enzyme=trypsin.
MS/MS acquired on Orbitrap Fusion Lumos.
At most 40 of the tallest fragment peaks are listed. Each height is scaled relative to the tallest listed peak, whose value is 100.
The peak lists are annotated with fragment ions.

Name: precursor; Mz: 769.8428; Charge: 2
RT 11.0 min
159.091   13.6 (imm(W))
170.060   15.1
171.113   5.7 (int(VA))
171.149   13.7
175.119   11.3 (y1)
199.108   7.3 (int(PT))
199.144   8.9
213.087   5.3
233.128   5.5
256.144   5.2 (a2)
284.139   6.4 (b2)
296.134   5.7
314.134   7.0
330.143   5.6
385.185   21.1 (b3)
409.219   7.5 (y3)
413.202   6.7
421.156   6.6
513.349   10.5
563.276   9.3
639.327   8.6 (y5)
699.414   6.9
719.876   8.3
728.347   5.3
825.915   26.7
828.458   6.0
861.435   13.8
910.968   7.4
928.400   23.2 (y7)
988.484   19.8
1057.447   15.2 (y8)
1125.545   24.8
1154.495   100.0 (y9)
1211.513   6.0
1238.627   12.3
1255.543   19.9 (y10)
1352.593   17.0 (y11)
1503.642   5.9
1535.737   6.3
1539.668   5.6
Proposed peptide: WPTPEC(+57.02)EMVAYR (99%)
Modifications: carbamidomethylation on C6 | Elemental formula: C68H99N17O20S2 | Share of listed intensity explained: 51% | Precursor neutral mass: 1537.671 Da